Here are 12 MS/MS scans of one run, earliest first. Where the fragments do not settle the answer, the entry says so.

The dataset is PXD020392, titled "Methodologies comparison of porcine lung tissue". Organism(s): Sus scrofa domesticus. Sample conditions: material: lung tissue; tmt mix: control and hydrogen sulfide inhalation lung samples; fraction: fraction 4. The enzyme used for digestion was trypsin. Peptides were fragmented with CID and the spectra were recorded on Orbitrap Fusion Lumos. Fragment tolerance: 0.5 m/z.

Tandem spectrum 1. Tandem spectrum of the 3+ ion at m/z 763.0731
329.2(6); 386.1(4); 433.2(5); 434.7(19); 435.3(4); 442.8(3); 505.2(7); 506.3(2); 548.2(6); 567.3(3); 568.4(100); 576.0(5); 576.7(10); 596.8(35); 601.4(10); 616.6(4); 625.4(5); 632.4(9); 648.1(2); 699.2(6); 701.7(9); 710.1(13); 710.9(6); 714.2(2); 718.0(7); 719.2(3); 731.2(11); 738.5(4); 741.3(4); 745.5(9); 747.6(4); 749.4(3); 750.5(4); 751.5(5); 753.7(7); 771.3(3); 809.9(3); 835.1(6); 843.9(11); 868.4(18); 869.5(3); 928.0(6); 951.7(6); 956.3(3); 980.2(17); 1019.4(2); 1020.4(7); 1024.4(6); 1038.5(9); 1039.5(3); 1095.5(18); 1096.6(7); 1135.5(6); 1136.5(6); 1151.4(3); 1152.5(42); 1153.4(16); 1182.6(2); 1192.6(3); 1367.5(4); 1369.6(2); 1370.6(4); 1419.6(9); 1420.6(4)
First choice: (tmt)-VGP(ox)P(ox)GPSGNAGPP(ox)GPP(ox)GPAGK(tmt)
Probability: 0.70
Could also be: other - 0.30
Labelled peaks: 329.2 [b1], 433.2 [y2], 434.7 [y7++], 548.2 [b10++], 568.4 [y10++], 576.7 [b11++], 596.8 [y11++], 601.4 [y4], 625.4 [b12++], 632.4 [y12++], 710.1 [b14++], 718.0 [y14++], 771.3 [y6], 809.9 [y16++], 843.9 [b17++], 868.4 [y7], 869.5 [y7 13C], 928.0 [b19++], 980.2 [y20++], 1024.4 [b9], 1038.5 [y9], 1039.5 [y9 13C], 1095.5 [b10], 1096.6 [b10 13C], 1152.5 [b11], 1153.4 [b11 13C], 1192.6 [y11], 1419.6 [b14], 1420.6 [b14 13C]

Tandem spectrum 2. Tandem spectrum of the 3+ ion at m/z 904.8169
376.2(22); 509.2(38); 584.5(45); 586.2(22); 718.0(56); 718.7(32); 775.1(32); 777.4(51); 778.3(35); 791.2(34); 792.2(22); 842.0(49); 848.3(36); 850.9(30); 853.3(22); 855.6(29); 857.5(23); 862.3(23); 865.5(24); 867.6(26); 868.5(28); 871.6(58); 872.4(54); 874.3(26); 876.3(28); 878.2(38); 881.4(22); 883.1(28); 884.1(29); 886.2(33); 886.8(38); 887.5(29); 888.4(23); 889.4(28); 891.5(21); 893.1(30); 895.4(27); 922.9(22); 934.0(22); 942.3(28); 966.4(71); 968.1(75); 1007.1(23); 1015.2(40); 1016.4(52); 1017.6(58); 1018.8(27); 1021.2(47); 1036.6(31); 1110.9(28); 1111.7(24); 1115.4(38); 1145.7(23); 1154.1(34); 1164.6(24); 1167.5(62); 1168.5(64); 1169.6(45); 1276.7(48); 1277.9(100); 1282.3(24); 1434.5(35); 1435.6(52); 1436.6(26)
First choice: (tmt)-IVYGDPAAFLPGLPQQGVVHC(cam)SR with an M+2 precursor
Probability: 0.65
Could also be: other - 0.35
Labelled peaks: 718.0 [y13++], 777.4 [b5], 848.3 [y15++], 874.3 [b6], 942.3 [y8], 1016.4 [b8], 1167.5 [y10], 1276.7 [b10], 1434.5 [y13]

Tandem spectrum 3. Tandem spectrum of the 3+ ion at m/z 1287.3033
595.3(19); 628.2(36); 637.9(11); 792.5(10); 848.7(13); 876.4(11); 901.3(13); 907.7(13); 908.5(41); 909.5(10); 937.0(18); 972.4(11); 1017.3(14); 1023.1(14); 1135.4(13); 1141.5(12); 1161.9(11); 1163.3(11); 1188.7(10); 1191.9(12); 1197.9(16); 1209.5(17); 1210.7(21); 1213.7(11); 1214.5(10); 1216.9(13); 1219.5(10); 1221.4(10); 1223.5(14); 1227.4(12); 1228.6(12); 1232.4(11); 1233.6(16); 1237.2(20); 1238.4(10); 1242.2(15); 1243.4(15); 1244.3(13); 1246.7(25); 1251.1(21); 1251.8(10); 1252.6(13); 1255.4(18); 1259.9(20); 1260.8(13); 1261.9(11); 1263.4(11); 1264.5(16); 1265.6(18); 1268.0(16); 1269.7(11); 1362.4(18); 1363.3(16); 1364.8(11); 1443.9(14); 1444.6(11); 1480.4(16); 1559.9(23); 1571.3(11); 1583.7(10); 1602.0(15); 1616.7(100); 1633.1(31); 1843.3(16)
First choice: (tmt)-DHLPPPEEEPLVLMC(cam)GPPPM(ox)IQYAC(cam)LPNLER with an M+2 precursor
Probability: 0.45
Could also be: (tmt)-DHLPPPEEEPLVLM(ox)C(cam)GPPPMIQYAC(cam)LPNLER with an M+2 precursor - 0.15; (tmt)-DHLPPPEEEPLVLMC(cam)GP(ox)PPMIQYAC(cam)LPNLER with an M+2 precursor - 0.10; (tmt)-DHLPPPEEEPLVLMC(cam)GPP(ox)PMIQYAC(cam)LPNLER with an M+2 precursor - 0.10; other - 0.20
The fragments leave the site open.
Labelled peaks (best match): 595.3 [b3], 628.2 [y5], 848.7 [b13++], 901.3 [y7], 937.0 [y16++], 972.4 [y8], 1135.4 [y9], 1362.4 [b22++], 1443.9 [b23++], 1583.7 [y27++]

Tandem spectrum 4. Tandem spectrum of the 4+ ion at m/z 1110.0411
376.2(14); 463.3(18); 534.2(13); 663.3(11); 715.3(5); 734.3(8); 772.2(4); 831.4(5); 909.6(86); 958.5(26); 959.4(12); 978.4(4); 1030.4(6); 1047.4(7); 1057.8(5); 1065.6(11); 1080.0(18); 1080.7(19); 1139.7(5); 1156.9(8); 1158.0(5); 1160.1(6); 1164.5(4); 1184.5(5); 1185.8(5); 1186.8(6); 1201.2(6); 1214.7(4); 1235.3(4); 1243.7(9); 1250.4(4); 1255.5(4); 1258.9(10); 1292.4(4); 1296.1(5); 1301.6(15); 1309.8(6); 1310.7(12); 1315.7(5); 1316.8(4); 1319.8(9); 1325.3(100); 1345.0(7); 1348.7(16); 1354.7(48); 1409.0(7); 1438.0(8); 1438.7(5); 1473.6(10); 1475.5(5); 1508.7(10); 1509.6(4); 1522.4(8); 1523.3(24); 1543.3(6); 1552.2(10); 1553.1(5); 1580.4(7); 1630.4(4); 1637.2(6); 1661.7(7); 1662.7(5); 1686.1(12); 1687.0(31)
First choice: (tmt)-SGDILGWPEYQWRPPM(ox)PDN(deam)YPEGIDLVSDEAEASK(tmt)
Probability: 0.30
Could also be: (tmt)-SGDILGWPEYQWRPPM(ox)PDNYPEGIDLVSDEAEASK(tmt) with an M+1 precursor - 0.30; (tmt)-SGDILGWPEYQWRP(ox)PMPDN(deam)YPEGIDLVSDEAEASK(tmt) - 0.10; (tmt)-SGDILGWPEYQWRPP(ox)MPDN(deam)YPEGIDLVSDEAEASK(tmt) - 0.10; other - 0.20
Labelled peaks (best match): 376.2 [y1], 463.3 [y2], 534.2 [y3], 663.3 [y4], 715.3 [b5], 734.3 [y5], 909.6 [b13++], 958.5 [b7], 959.4 [b7 13C], 978.4 [y7], 1065.6 [y8], 1080.0 [b16++], 1164.5 [y9], 1184.5 [b9], 1243.7 [b19++], 1301.6 [y22-H2O++], 1310.7 [y22++], 1325.3 [b20++], 1438.0 [b22++], 1523.3 [b24++], 1637.2 [b26++], 1661.7 [b12], 1662.7 [b12 13C], 1687.0 [b27++]

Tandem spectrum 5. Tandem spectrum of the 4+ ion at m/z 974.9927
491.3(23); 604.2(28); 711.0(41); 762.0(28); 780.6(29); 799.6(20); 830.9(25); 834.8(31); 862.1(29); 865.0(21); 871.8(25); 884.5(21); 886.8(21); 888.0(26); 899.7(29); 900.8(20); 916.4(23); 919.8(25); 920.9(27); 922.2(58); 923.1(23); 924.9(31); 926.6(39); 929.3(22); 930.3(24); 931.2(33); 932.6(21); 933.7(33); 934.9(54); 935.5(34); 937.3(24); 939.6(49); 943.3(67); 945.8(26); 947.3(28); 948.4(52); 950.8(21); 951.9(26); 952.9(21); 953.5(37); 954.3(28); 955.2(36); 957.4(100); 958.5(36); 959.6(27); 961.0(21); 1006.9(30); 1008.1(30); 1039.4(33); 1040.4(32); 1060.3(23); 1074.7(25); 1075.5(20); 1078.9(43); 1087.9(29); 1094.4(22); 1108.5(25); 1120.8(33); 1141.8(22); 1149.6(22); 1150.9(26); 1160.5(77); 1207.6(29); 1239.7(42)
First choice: (tmt)-VGEPGQAGN(deam)PALVSAYGAGLEGGTTGIQSEFFINTTR
Probability: 0.25
Could also be: (tmt)-VGEPGQ(deam)AGNPALVSAYGAGLEGGTTGIQSEFFINTTR - 0.10; other - 0.65
The fragments leave the site open.
Labelled peaks (best match): 491.3 [y4], 604.2 [y5], 865.0 [y16++], 926.6 [b18-H2O++], 935.5 [b18++], 955.2 [b19-H2O++], 1078.9 [y21++], 1160.5 [y22++]

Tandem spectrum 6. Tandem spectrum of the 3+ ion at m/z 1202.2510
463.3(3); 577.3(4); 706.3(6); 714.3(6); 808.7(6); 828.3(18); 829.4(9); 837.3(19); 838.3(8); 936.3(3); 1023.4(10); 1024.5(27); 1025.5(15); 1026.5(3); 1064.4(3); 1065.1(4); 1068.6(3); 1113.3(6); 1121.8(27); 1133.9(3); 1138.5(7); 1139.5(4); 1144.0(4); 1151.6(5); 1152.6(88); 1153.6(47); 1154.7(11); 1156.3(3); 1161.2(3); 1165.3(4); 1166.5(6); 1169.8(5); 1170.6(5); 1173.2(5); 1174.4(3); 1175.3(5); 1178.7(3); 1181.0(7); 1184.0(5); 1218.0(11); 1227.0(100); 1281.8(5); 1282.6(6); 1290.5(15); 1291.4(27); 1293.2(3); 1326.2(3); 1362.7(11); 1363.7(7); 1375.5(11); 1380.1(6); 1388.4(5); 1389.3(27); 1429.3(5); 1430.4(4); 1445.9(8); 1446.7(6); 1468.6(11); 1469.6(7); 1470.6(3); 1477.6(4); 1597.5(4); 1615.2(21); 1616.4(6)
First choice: (tmt)-ELLENPVQPINDM(ox)SYFGC(cam)LDSVMENSK(tmt) with an M+1 precursor
Probability: 0.85
Could also be: other - 0.15
Cleavages seen: 15 of 26
Labelled peaks: 463.3 [y2], 577.3 [y3], 706.3 [y4], 714.3 [b4], 828.3 [b5], 829.4 [b5 13C], 837.3 [y5], 838.3 [y5 13C], 936.3 [y6], 1023.4 [y7], 1024.5 [b7], 1025.5 [b7 13C], 1064.4 [y16++], 1068.6 [b16++], 1121.8 [y17++], 1138.5 [y8], 1139.5 [y8 13C], 1152.6 [b8], 1153.6 [b8 13C], 1218.0 [y19-NH3++ or y19-H2O++], 1227.0 [y19++], 1290.5 [y20++], 1291.4 [b20++], 1362.7 [b10], 1363.7 [b10 13C], 1445.9 [y23++], 1468.6 [y11], 1469.6 [y11 13C], 1615.2 [b26++]

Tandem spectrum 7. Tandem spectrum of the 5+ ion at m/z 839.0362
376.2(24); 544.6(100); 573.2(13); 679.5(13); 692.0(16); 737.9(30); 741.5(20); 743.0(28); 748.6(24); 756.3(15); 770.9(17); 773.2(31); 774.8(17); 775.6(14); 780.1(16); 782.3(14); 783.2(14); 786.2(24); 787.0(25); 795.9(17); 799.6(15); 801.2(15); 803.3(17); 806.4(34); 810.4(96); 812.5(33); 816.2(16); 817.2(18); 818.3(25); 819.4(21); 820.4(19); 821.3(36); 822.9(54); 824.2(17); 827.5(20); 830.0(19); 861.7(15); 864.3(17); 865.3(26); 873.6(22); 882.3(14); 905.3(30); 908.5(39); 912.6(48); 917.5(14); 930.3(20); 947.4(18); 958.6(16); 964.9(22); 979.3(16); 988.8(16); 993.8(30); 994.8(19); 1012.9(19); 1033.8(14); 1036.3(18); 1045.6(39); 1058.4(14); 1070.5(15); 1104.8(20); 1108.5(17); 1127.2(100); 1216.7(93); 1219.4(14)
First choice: (tmt)-ATAELIWLNEK(tmt)EEEELAYDWSDNNPNIPAK(tmt) with an M+1 precursor
Probability: 0.35
Could also be: other - 0.65
Labelled peaks: 376.2 [y1], 544.6 [y3], 743.0 [y11++], 917.5 [y14++], 993.8 [b13++]

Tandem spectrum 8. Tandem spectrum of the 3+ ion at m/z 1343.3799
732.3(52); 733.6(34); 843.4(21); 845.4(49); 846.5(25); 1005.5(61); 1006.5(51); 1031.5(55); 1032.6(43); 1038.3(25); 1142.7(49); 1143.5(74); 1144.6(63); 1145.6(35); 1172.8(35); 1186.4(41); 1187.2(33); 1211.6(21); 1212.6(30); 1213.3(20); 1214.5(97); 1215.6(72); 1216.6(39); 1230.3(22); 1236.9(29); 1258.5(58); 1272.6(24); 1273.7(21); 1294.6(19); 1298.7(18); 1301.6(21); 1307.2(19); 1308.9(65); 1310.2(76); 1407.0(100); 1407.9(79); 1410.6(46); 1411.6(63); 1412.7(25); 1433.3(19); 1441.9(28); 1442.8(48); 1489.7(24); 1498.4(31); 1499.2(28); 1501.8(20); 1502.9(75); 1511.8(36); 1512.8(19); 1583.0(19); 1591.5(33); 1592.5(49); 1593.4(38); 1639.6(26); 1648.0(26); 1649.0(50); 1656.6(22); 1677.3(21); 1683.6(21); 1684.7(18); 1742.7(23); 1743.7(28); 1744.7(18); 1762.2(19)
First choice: (tmt)-EGSLQVGNEAPVTGSSPLGATQLDTDGALWLGGLEK(tmt) with an M+2 precursor
Probability: 0.90
Cleavages seen: 15 of 35; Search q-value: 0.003
Labelled peaks: 732.3 [y5], 843.4 [b6], 845.4 [y6], 846.5 [y6 13C], 1005.5 [b19++], 1031.5 [y7], 1032.6 [y7 13C], 1142.7 [y20++], 1143.5 [b9], 1144.6 [y8], 1145.6 [y8 13C], 1186.4 [y21++], 1212.6 [b23++], 1214.5 [b10], 1258.5 [y23++], 1272.6 [y10], 1273.7 [y10 13C], 1294.6 [b11-NH3], 1308.9 [y24++], 1407.0 [y26++], 1410.6 [b12], 1441.9 [b28++ or y27++], 1498.4 [b29++], 1591.5 [b30++], 1592.5 [y30++], 1648.0 [b31++], 1742.7 [b16], 1743.7 [b16 13C], 1762.2 [y33++]

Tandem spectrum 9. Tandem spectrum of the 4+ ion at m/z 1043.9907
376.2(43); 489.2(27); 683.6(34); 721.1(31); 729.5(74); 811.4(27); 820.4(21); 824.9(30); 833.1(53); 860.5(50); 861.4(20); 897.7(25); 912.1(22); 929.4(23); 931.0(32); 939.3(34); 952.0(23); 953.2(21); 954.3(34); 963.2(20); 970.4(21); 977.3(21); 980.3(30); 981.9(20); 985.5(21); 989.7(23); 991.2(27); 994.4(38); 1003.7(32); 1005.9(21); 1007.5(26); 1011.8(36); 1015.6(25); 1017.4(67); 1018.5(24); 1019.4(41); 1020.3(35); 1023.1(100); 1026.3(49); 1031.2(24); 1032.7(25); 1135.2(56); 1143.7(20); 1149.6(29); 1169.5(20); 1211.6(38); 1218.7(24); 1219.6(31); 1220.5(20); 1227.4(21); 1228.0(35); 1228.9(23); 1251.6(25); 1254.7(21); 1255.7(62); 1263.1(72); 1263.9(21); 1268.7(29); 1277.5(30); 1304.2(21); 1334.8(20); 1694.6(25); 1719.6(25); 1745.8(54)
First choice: (tmt)-FENYEGSSSNLYVWNDM(ox)NEPSVFN(deam)GPEVTMLK(tmt)
Probability: 0.70
Could also be: (tmt)-FENYEGSSSNLYVWNDMNEP(ox)SVFN(deam)GPEVTMLK(tmt) - 0.10; other - 0.20
The fragments leave the site open.
Labelled peaks (best match): 376.2 [y1], 489.2 [y2], 683.6 [y10++], 729.5 [b11++], 820.4 [y5], 824.9 [y13++], 1143.7 [b8], 1218.7 [y9], 1228.0 [y19++], 1263.1 [b19++], 1277.5 [y20++]

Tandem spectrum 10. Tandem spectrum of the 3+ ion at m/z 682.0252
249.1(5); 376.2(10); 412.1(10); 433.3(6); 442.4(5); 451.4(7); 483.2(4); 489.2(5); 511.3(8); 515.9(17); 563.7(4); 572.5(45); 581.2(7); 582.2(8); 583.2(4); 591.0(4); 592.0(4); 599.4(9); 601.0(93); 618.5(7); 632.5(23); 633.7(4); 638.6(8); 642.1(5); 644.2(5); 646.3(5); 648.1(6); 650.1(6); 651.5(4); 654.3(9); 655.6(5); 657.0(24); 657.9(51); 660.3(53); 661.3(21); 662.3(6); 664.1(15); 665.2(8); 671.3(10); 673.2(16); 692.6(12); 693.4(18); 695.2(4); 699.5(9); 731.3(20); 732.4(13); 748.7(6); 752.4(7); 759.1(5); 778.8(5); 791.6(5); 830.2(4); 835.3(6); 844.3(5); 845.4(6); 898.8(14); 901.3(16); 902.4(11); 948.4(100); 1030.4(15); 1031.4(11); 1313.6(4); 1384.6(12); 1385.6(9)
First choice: (tmt)-IVEGSDAEIGLAPWQVM
Probability: 0.90
Cleavages seen: 8 of 16; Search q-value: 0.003
Labelled peaks: 249.1 [y2], 515.9 [b8++], 572.5 [b9++], 601.0 [b10++], 660.3 [y5], 661.3 [y5 13C], 692.6 [b12++], 731.3 [y6], 830.2 [b6], 844.3 [y7], 898.8 [b15++], 901.3 [y8 or b7], 948.4 [b16++], 1030.4 [b8], 1031.4 [b8 13C], 1313.6 [b11], 1384.6 [b12], 1385.6 [b12 13C]

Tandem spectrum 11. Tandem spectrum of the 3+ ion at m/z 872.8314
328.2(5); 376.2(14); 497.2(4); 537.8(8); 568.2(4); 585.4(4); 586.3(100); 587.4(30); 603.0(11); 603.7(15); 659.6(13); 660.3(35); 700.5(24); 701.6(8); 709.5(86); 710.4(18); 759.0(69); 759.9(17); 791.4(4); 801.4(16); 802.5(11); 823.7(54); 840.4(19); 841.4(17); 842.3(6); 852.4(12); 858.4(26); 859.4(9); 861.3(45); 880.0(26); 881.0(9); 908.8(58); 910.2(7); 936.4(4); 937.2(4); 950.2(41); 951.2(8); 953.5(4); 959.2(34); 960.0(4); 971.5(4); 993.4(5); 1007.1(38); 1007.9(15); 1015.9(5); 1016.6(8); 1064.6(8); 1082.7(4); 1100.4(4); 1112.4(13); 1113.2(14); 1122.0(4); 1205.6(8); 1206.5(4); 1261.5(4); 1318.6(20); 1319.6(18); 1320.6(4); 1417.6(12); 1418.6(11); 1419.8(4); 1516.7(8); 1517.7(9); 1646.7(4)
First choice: (tmt)-AVFN(deam)GLNQMIVVELGTNPLK(tmt)
Probability: 0.75
Could also be: (tmt)-AVFNGLN(deam)QMIVVELGTNPLK(tmt) - 0.20; (tmt)-AVFNGLNQ(deam)MIVVELGTNPLK(tmt) - 0.05
The fragments leave the site open.
Labelled peaks (best match): 376.2 [y1], 537.8 [b8++], 586.3 [y3], 587.4 [y3 13C], 660.3 [b10++], 700.5 [y4 or b11-H2O++], 709.5 [b11++], 759.0 [b12++], 801.4 [y5], 823.7 [b13++], 840.4 [y6-H2O], 858.4 [y6], 859.4 [y6 13C], 880.0 [b14++], 908.8 [b15++], 953.5 [y7-H2O], 959.2 [b16++], 971.5 [y7], 1007.1 [b17-H2O++], 1015.9 [b17++], 1064.6 [b18++], 1082.7 [y8-H2O], 1205.6 [b9], 1206.5 [b9 13C], 1318.6 [b10], 1319.6 [b10 13C], 1417.6 [b11], 1418.6 [b11 13C], 1516.7 [b12], 1517.7 [b12 13C]

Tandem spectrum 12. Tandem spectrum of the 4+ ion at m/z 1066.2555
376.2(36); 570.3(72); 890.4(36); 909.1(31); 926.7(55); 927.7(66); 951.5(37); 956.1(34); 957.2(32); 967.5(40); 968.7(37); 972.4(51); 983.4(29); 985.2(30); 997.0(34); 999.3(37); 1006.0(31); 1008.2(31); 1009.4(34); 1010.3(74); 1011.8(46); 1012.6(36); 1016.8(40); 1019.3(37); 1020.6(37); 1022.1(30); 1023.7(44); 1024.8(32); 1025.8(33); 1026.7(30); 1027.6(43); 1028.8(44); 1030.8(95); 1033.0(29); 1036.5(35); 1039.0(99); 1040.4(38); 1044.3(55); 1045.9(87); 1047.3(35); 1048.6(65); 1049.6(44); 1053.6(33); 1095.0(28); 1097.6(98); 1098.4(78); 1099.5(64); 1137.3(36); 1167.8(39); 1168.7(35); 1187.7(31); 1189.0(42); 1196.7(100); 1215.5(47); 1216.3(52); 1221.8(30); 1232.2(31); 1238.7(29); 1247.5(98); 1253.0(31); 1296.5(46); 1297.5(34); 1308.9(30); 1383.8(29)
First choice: (tmt)-NILPDEGEPTDEETTGDISDSM(ox)DFVLLNFAEMNK(tmt) with an M+1 precursor
Probability: 0.35
Could also be: (tmt)-NILPDEGEPTDEETTGDISDSM(ox)DFVLLN(deam)FAEMNK(tmt) - 0.20; (tmt)-NILPDEGEPTDEETTGDISDSMDFVLLN(deam)FAEM(ox)NK(tmt) - 0.10; (tmt)-NILPDEGEPTDEETTGDISDSM(ox)DFVLLNFAEMN(deam)K(tmt) - 0.05; other - 0.30
Labelled peaks (best match): 376.2 [y1], 570.3 [b3], 1022.1 [b17++], 1097.6 [b8], 1098.4 [b8 13C], 1167.8 [y18++], 1308.9 [y9]